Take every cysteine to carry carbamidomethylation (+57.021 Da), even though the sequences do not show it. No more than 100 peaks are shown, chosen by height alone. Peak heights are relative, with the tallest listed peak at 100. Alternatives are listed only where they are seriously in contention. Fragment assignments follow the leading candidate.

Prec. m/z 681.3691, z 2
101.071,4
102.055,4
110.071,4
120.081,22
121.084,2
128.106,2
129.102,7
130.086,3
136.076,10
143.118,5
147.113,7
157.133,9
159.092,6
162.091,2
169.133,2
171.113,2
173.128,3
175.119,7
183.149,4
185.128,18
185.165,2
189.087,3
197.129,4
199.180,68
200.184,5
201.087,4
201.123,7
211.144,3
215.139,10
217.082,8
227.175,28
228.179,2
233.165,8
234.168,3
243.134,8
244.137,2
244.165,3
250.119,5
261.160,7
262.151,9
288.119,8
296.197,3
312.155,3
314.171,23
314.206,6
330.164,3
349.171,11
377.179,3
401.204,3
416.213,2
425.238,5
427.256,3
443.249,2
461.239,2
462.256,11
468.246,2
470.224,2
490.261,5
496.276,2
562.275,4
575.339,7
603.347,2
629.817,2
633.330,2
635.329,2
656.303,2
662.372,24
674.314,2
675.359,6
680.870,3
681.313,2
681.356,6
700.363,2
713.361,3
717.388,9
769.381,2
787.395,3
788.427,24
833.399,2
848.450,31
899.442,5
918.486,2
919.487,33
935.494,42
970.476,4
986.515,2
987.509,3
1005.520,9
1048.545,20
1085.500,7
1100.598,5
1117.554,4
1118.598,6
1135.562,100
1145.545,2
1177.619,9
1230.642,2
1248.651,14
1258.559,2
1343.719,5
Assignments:
* 147.113 = y1 +K
* 349.171 = y3 +SD
* 462.256 = y4 +L
* 575.339 = y5 +L
* 662.372 = y6 +S
* 848.450 = y7 +W
* 919.487 = y8 +A
* 1135.562 = y10 +SE
* 1248.651 = y11 +L
* 227.175 = b2 +LL
* 314.206 = b3 +S
* 443.249 = b4 +E
* 700.363 = b6 +AW
* 787.395 = b7 +S
* 1100.598 = b10 +LLS
* 129.102 = y1-H2O
* 130.086 = y1-NH3
* 416.213 = y7-NH3++
* 1117.554 = y10-H2O
* 1230.642 = y11-H2O
* 296.197 = b3-H2O
* 425.238 = b4-H2O
* 496.276 = b5-H2O
* 769.381 = b7-H2O
* 199.180 = a2
* 173.128 = int. LS-CO
* 189.087 = int. SE-CO
* 201.087 = int. EA
* 201.123 = int. LS
* 217.082 = int. SE
* 288.119 = int. SEA
* 312.155 = int. LSE-H2O
* 330.164 = int. LSE
* 401.204 = int. LSEA
* 102.055 = imm E
* 159.092 = imm W
* 200.184 = a2 isotope
* 228.179 = b2 isotope
Sequences that fit:
1. LLSEAWSLLSDK	secure, 99%
Mods: none | Chemical formula: C62H100N14O20 | Calculated mass: 1360.7238 Da | Intensity explained: 54% | Cleavages seen: 11 of 11 | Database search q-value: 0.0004

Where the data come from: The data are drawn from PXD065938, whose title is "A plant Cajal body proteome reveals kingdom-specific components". Taxon: Nicotiana benthamiana. Recorded for this sample: material: leaf nuclear fractions and isolated Cajal bodies; extract: fluorescence-activated sorted nuclei and particles, crosslink reversed; method: label-free, Orbitrap Exploris 480, top20 HCD; pooled peak list. The protein sample was treated with trypsin for digestion. Charge deconvolution was applied to those fragments whose charge was readable.